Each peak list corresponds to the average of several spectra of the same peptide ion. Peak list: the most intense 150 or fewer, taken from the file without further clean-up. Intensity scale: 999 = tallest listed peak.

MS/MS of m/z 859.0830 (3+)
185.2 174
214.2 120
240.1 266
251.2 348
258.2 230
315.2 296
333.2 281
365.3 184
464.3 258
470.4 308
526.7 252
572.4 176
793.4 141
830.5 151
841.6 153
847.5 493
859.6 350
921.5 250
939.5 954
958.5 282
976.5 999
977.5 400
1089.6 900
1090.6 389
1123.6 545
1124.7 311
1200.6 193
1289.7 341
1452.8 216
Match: LHNVMDTQIAYSLIEEQEQEGK (0.99)
Explained intensity: 85% | Bonds covered: 11 of 21
Fragment matches:
333.2 y3
847.5 y7
976.5 y8
1089.6 y9
1289.7 y11
1452.8 y12
251.2 b2
365.3 b3
464.3 b4
939.5 b8
470.4 b8(2+)
526.7 b9(2+)
1123.6 b10
315.2 y3-H2O
572.4 y5-H2O
830.5 y7-NH3
958.5 y8-H2O
793.4 b7-H2O
921.5 b8-H2O
977.5 y8+i
1090.6 y9+i
1124.7 b10+i

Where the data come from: Material from Zea mays was analysed. Acquired with HCD fragmentation. Expect fragment mass errors of up to 0.5 m/z.